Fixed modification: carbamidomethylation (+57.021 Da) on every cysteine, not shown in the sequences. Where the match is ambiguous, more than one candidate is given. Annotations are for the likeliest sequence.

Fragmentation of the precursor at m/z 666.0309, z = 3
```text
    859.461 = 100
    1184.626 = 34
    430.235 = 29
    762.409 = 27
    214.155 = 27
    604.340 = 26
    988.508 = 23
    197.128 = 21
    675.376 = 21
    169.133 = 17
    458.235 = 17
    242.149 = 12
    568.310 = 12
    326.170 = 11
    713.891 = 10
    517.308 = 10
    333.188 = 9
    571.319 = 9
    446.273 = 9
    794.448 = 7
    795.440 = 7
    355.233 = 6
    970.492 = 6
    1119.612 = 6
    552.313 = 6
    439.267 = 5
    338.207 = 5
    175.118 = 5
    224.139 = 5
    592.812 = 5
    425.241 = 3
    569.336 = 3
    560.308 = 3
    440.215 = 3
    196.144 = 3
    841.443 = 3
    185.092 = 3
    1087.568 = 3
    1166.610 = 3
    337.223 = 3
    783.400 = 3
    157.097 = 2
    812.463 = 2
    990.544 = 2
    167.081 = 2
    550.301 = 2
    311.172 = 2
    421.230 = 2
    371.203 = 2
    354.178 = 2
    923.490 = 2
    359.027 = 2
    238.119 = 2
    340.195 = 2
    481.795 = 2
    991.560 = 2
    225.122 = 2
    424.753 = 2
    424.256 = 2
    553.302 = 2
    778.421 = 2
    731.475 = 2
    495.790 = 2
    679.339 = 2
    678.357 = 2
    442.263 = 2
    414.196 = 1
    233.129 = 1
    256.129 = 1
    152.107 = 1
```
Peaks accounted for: 175.12 (y1+), 333.19 (y3+), 446.27 (y4+), 517.31 (y5+), 604.34 (y6+), 675.38 (y7+), 762.41 (y8+), 859.46 (y9+), 430.24 (y9++), 988.51 (y10+), 1087.57 (y11+), 1184.63 (y12+), 592.81 (y12++), 713.89 (y13++), 242.15 (b2+), 355.23 (b3+), 442.26 (b4+), 812.46 (b6+), 841.44 (y9-H2O+), 421.23 (y9-H2O++), 970.49 (y10-H2O+), 1166.61 (y12-H2O+), 224.14 (b2-H2O+), 225.12 (b2-NH3+), 337.22 (b3-H2O+), 338.21 (b3-NH3+), 424.26 (b4-H2O+), 425.24 (b4-NH3+), 552.31 (b5-H2O+), 553.30 (b5-NH3+), 794.45 (b6-H2O+), 795.44 (b6-NH3+), 991.56 (b8-NH3+), 495.79 (b8-H2O++), 1119.61 (b9-H2O+), 560.31 (b9-H2O++), 214.16 (a2+), 157.10 (internal PS-CO), 167.08 (internal PS-H2O), 169.13 (internal PV-CO), 185.09 (internal PS), 197.13 (internal PV), 238.12 (internal PSA-H2O), 256.13 (internal PSA), 326.17 (internal PVE), 340.20 (internal K(gg)P), 371.20 (internal QK(gg)), 414.20 (internal PSASA), 439.27 (internal K(gg)PV), 458.24 (internal SQK(gg)), 568.31 (internal K(gg)PVE), 571.32 (internal LSQK(gg))
Interpretation: QLLSQK(gg)PVEPSASAIASR
Assignment confidence: very high, 99%
Molecular formula: C85H146N26O29; Intensity explained: 94%; Backbone bonds with an ion: 15 of 17; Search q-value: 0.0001; Protein's organism: Mus musculus; Precursor neutral mass: 1995.071 Da

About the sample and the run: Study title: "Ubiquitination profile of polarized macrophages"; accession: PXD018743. This one is from Mus musculus. Recorded for this sample: material: macrophages; treatment: interleukin-4; extract: K-ε-GG ubiquitin remnant peptide enrichment. The peptides result from digestion with trypsin. Data were collected with HCD fragmentation on Q Exactive.